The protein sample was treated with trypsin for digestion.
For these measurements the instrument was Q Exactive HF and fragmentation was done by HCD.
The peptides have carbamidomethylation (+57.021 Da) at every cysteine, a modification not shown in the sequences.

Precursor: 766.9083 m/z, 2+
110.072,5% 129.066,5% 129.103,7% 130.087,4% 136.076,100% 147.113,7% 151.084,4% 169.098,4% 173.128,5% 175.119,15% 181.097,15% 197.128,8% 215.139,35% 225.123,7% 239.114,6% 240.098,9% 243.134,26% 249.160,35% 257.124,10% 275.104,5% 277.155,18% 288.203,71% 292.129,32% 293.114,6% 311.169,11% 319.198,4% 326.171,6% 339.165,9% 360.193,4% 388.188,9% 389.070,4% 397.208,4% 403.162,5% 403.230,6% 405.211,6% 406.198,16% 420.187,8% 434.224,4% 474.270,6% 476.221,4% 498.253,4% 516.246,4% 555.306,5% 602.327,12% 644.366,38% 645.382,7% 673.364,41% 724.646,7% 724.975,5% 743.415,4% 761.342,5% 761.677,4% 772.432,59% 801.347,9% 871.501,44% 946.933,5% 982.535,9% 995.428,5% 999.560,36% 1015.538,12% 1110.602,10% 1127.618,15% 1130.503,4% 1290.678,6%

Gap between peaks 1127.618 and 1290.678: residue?
The match is tyrosine (Y): gap 163.060, residue mass 163.063.

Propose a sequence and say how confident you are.
ELYQQVVAQADLR (confidence 99%)

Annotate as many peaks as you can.
136.076 immonium Y, 175.119 y_1, 215.139 a_2, 225.123 b_2-H2O, 243.134 b_2, 249.160 internal LY-CO, 257.124 internal QQ, 277.155 internal LY, 288.203 y_2, 292.129 internal YQ, 388.188 b_3-H2O, 403.230 y_3, 405.211 internal LYQ, 406.198 b_3, 420.187 internal YQQ, 474.270 y_4, 516.246 b_4-H2O, 555.306 y_10-H2O++, 602.327 y_5, 673.364 y_6, 772.432 y_7, 871.501 y_8, 982.535 y_9-NH3, 999.560 y_9, 1127.618 y_10, 1290.678 y_11

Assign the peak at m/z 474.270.
The peak at m/z 474.270 comes from y_4, that is, the last 4 residues (ADLR), charge 1+.

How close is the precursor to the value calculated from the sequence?
Calculated m/z: 766.9070; error: +1.7 ppm.

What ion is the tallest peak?
The peak at m/z 136.076 belongs to immonium Y, i.e. the immonium ion of tyrosine.